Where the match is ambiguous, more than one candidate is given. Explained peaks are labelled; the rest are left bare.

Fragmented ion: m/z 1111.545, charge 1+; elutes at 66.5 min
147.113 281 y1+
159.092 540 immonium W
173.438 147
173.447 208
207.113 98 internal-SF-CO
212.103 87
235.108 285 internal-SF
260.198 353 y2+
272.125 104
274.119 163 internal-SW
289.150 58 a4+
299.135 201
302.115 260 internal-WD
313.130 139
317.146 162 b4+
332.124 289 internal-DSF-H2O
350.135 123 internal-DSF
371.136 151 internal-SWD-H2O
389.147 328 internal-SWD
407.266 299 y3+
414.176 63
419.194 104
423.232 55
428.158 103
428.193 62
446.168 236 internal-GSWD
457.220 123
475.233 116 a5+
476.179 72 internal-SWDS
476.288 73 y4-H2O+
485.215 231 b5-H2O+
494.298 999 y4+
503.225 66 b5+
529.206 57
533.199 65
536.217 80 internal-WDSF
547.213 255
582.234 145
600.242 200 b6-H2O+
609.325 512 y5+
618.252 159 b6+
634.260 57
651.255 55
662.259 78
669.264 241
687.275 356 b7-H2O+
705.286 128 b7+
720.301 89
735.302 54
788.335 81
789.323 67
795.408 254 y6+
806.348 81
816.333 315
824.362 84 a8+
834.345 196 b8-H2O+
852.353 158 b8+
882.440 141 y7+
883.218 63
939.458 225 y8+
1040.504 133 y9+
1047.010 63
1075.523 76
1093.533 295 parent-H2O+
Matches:
  ATGSWDSFLK: almost certain
Modified residues: none; Formula: C51H74N12O16; Monoisotopic mass: 1110.5346 Da

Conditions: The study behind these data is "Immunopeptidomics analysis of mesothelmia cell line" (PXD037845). Sampled organism(s): Homo sapiens. The peptides went into the measurement without being digested by a protease. These spectra were measured on Orbitrap Fusion.